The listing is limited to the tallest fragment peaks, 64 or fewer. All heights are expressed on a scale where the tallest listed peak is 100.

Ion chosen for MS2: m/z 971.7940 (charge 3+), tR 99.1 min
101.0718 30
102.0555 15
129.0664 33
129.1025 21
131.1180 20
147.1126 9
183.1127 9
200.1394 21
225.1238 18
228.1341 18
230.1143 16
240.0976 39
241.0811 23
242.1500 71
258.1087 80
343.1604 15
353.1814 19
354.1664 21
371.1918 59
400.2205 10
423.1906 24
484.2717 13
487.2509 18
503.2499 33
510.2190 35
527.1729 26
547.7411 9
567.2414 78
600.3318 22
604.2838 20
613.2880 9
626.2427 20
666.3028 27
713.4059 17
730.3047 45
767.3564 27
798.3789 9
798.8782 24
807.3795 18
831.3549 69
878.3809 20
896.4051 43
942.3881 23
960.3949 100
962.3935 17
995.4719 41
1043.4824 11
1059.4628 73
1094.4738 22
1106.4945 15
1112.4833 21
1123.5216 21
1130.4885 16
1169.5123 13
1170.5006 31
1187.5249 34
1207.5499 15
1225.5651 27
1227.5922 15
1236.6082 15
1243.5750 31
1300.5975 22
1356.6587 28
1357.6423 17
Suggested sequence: EQN(deam)GDVKEAASILQELQVETYGSM(ox)EK
Confidence in the match: 0.95
Alternative assignments: none found
Formula: C122H197N31O49S | Calculated mass: 2912.3597 Da | Precursor mass error: +0.2 ppm | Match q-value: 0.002 | Protein's organism: Homo sapiens | Residues whose order the peaks leave open: E1-Q2, N3-S11, Q14-E15, M24-E25
What each peak is:
Imm-Q	101.07
a1	102.06
y1-H2O	129.10
y1	147.11
internal QV-CO	200.14
internal QV	228.13
a2	230.11
b2-H2O	240.10
b2-NH3	241.08
internal LQ	242.15
b2	258.11
internal LQE-H2O	353.18
internal LQE	371.19
internal GDVK	400.22
y3	423.19
internal ILQE	484.27
y4	510.22
b5-H2O	527.17
y5	567.24
b12-H2O^2	613.29
b6-H2O	626.24
y6-CH4SO	666.30
y6	730.30
y7-CH4SO	767.36
b15-H2O^2	798.38
b15-NH3^2	798.88
b15^2	807.38
y7	831.35
y8-H2O	942.39
y8	960.39
y9	1059.46
b11-H2O	1112.48
y10-CH4SO	1123.52
b11	1130.49
y10-H2O	1169.51
y10-NH3	1170.50
y10	1187.52
b12-H2O	1225.57
y11-CH4SO	1236.61
b12	1243.58
y11	1300.60
b13	1356.66

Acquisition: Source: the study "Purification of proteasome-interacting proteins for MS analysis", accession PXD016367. Origin (species): Homo sapiens. Proteins were cut into peptides with trypsin. Measured on Q Exactive (HCD).